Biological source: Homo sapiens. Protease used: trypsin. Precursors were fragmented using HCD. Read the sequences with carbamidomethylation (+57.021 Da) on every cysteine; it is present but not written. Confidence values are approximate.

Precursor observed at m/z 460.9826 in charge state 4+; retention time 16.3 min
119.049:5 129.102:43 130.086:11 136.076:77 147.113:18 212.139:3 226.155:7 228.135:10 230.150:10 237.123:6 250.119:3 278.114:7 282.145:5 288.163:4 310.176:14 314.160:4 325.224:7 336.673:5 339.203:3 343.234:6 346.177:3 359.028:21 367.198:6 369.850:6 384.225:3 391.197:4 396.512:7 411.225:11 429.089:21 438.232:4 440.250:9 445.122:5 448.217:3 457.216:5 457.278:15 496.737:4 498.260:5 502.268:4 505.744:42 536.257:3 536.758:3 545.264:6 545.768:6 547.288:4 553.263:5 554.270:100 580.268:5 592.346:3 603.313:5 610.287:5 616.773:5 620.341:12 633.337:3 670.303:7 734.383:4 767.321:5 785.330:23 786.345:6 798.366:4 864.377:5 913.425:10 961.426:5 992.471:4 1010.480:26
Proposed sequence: TKLNYNPPKDDGSTYK
Certainty: 99%
Mods: none
Elemental formula: C81H125N21O28
Calculated monoisotopic mass: 1839.9003 Da
Intensity explained: 78%
Source protein: Gigaxonin (GAN, Q9H2C0)
Protein positions: 57-72
Species: Homo sapiens
Observed mass: 1839.901 Da
Residues whose order the peaks leave open: T1-K2, D11-G12
Labelled peaks: 129.102 = y1-H2O | 130.086 = y1-NH3 | 136.076 = immonium Y | 147.113 = y1 | 212.139 = b2-H2O | 226.155 = internal PK | 228.135 = internal LN | 230.150 = b2 | 250.119 = internal NY-CO | 278.114 = internal NY | 310.176 = y2 | 325.224 = b3-H2O | 343.234 = b3 | 369.850 = y10 3+ | 391.197 = internal LNY | 411.225 = y3 | 438.232 = internal PPKD | 440.250 = b4-NH3 | 457.216 = y8 2+ | 457.278 = b4 | 496.737 = y9-H2O 2+ | 498.260 = y4 | 505.744 = y9 2+ | 545.264 = y10-H2O 2+ | 545.768 = y10-H2O 2+ isotope | 553.263 = internal PPKDD | 554.270 = y10 2+ | 592.346 = a5 | 603.313 = b5-NH3 | 610.287 = internal PPKDDG | 620.341 = b5 | 670.303 = y6 | 734.383 = b6 | 767.321 = y7-H2O | 785.330 = y7 | 913.425 = y8 | 992.471 = y9-H2O | 1010.480 = y9